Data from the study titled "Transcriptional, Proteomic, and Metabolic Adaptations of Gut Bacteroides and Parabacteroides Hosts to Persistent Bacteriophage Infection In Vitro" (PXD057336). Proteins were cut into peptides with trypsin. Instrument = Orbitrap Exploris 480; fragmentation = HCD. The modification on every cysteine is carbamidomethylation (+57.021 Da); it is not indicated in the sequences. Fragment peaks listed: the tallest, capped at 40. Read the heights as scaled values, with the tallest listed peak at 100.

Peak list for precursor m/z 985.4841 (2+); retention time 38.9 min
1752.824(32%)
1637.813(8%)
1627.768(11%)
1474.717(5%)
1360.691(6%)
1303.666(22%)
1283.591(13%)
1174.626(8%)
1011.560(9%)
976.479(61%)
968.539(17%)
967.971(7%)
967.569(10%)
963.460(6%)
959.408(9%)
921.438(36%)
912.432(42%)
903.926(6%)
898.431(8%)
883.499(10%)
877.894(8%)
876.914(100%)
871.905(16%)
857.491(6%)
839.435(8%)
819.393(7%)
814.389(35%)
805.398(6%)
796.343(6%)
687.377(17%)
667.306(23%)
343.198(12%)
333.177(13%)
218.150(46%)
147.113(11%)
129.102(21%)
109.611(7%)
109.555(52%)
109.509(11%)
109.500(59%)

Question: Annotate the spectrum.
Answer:
| m/z | ion |
|---|---|
| 129.102 | y1-H2O |
| 147.113 | y1 |
| 218.150 | y2 |
| 333.177 | y3 |
| 343.198 | b3 |
| 667.306 | y7 |
| 687.377 | b6 |
| 796.343 | y8 |
| 814.389 | y15²⁺ |
| 819.393 | b15²⁺ |
| 871.905 | y16²⁺ |
| 876.914 | b16²⁺ |
| 883.499 | b8 |
| 903.926 | b17-NH3²⁺ |
| 912.432 | b17²⁺ |
| 921.438 | y17²⁺ |
| 959.408 | y9 |
| 976.479 | parent-H2O²⁺ |
| 1011.560 | b9 |
| 1174.626 | b10 |
| 1283.591 | y12 |
| 1303.666 | b11 |
| 1360.691 | b12 |
| 1474.717 | b14 |
| 1627.768 | y15 |
| 1752.824 | b16 |

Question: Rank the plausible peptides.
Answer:
1. KVDSTRPVQYEGGGYDAK [firm, 99%]